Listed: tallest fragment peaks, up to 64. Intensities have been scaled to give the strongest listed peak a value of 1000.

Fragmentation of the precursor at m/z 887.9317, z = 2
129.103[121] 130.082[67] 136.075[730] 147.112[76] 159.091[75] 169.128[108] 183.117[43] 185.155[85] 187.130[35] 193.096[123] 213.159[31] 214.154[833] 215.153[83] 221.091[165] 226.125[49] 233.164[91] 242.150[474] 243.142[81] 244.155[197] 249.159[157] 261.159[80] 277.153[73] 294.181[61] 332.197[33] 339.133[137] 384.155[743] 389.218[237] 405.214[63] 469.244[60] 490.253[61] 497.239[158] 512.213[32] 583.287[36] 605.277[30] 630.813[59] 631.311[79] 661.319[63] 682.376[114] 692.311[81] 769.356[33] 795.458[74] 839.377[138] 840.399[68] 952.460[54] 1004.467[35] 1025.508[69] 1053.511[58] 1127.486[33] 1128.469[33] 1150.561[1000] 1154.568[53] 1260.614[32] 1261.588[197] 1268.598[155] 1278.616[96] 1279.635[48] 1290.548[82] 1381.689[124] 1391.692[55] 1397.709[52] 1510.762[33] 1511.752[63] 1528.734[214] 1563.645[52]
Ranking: {"GYYIQPTIFSDVEDK": "very strong"}
Modifications: none; Molecular formula: C82H119N17O27; Precursor error: +1.5 ppm; Matched intensity: 69%; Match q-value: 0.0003; Protein: Aldehyde dehydrogenase (MUK42_20622, A0A9E7FZH8); Precursor neutral mass: 1773.849 Da; Residues the ladder does not order: G1-Y2, V12-D14
Peak identities: y10 (1150.561), internal IQ-CO (214.154), b3 (384.155), Y immonium (136.075), internal IQ (242.150), y11-NH3 (1261.588), b2 (221.091), b4 (497.239), internal YI-CO (249.159), y7 (839.377), a2 (193.096), y1-H2O (129.103), y11 (1278.616), internal IF-CO (233.164), y6 (692.311), internal IF (261.159), y11-H2O^2 M+1 (631.311), y1 (147.112), internal YI (277.153), internal YIQ (405.214), internal PTIFSD (661.319), y4 (490.253), a4 (469.244), y11-H2O^2 (630.813), y9 (1053.511), y12 (1391.692), y8 (952.460), y11-H2O (1260.614), y5 (605.277)

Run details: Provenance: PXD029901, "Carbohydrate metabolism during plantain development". Sample species: Musa AAB Group. Conditions of this sample: material: fruit pulp; extract: phenol extraction, ammonium acetate precipitation, tryptic digest. For digestion, trypsin was used. The instrument in this experiment was Q Exactive.